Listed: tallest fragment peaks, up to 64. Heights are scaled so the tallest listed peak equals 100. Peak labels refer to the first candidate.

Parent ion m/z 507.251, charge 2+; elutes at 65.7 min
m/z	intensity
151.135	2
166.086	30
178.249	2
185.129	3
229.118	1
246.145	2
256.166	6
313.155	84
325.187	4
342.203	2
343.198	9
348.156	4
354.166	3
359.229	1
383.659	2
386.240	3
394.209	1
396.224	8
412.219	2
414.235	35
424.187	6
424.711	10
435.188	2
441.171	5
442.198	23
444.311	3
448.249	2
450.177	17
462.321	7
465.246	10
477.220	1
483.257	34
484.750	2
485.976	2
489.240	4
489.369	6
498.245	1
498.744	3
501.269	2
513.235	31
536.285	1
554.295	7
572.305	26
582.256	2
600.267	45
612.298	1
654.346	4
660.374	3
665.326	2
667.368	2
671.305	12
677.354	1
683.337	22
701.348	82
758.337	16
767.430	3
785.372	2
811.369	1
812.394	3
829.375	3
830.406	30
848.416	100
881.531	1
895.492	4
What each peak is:
y(1): 166.086
y(2): 313.155
y(3): 442.198
y(4): 513.235
y(5): 600.267
y(6): 671.305
y(7): 758.337
y(8): 829.375
b(2): 185.129
b(3): 256.166
b(4): 343.198
b(5): 414.235
b(6): 501.269
b(7): 572.305
b(8): 701.348
b(9): 848.416
y(3)-H2O: 424.187
y(5)-H2O: 582.256
y(8)-H2O: 811.369
b(4)-H2O: 325.187
b(5)-H2O: 396.224
b(6)-H2O: 483.257
b(7)-H2O: 554.295
b(8)-H2O: 683.337
b(9)-H2O: 830.406
a(5): 386.240
prec-H2O(2+): 498.245
int AEF: 348.156
int SAEF: 435.188
Peptide matches: {"LAASASAEFF": "secure, 99%"}
Cleavages seen: 8 of 9; Taxon: Homo sapiens; Neutral mass: 1012.487 Da; Residues the ladder does not order: L1-A2

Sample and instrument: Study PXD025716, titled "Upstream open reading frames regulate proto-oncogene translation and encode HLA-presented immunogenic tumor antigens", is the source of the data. Derived from Homo sapiens. There was no protease digestion in this experiment. MS2 fragmentation method: CID.